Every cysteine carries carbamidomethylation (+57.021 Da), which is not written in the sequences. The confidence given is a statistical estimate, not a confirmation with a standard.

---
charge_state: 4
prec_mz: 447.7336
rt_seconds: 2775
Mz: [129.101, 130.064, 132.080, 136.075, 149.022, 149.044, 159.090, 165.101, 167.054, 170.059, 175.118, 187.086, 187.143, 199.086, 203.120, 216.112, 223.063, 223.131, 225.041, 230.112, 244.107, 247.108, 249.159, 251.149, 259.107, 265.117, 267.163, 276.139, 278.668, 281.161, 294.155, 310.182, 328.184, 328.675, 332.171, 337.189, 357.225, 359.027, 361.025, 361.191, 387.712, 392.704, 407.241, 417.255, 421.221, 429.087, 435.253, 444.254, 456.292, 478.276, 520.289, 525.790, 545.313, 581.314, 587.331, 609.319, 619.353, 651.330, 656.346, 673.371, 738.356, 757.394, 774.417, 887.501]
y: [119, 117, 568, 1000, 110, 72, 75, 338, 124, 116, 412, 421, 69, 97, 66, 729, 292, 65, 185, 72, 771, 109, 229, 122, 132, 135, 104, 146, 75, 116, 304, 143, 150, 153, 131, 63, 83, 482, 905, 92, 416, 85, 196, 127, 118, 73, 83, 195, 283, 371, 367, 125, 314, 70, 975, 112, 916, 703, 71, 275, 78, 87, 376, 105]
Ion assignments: 175.118 [y1+ +R]; 417.255 [y3+ +NK]; 545.313 [y4+ +Q]; 673.371 [y5+ +Q]; 337.189 [y5++]; 774.417 [y6+ +T]; 387.712 [y6++]; 887.501 [y7+ +L]; 444.254 [y7++]; 525.790 [y8++ +Y]; 294.155 [b3+ +GVH]; 407.241 [b4+ +L]; 478.276 [b5+ +A]; 609.319 [b6+ +M]; 738.356 [b7+ +E]; 656.346 [y5-NH3+]; 328.675 [y5-NH3++]; 757.394 [y6-NH3+]; 435.253 [y7-H2O++]; 129.101 [a2+]; 136.075 [imm(Y)]
Sequence: GVHLAMEYLTQQNKR
Confidence: 99%
Theoretical neutral mass: 1786.9148 Da | Precursor error: -5.3 ppm | Matched intensity: 31% | Bond coverage: 11 of 14 | Observed mass: 1786.905 Da

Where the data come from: The biological source of the sample is Nitrospira moscoviensis. The sample: run type: fraction series; strain: M-1; genome: NZ_CP011801.1; material: cells; medium: NOB mineral salts medium with nitrite; setting: membrane bioreactor, steady state; extract: soluble protein fraction, high pH reversed-phase fractionated; fraction: high pH fraction 7. Protein cleavage by trypsin. Mass spectrometer: Q Exactive.